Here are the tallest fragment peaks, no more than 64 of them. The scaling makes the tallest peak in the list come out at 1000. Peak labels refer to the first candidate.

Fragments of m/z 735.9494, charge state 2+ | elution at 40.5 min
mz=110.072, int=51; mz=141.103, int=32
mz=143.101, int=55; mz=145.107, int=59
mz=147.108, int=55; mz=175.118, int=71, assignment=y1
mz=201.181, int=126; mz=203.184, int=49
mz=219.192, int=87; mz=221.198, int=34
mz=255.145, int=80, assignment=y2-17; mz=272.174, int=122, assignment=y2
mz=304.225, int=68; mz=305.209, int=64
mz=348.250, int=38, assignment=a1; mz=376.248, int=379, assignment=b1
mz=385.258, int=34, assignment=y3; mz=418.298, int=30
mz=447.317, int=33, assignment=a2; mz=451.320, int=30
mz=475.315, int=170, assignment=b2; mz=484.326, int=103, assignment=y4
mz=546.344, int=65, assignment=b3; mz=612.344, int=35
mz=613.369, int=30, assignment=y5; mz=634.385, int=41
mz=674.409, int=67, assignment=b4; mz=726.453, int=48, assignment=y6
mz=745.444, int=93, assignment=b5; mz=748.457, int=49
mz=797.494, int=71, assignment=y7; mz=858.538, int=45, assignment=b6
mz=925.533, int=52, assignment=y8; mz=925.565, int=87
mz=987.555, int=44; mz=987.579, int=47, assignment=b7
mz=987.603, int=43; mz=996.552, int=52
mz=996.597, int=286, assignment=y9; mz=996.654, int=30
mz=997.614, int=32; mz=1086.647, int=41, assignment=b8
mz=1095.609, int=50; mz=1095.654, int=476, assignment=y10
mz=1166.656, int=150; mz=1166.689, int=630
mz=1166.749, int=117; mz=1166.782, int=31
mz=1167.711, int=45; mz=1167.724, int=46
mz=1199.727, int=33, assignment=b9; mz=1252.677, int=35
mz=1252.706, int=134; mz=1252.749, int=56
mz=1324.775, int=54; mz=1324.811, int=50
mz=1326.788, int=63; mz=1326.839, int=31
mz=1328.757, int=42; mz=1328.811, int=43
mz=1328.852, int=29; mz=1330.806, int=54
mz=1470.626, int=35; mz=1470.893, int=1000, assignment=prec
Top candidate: [iTRAQ8plex]-AVAQALEVIPR, firm
Explained intensity: 54% | From protein: T-complex protein 1 subunit gamma (CCT3, A0ABI7XF76) | Protein's organism: Felis catus

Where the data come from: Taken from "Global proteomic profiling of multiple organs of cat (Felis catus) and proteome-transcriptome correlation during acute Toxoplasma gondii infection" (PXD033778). Sample species: Felis catus. The sample: time: 7 days post-infection. enzyme=trypsin. Note that the instrument was TripleTOF 5600.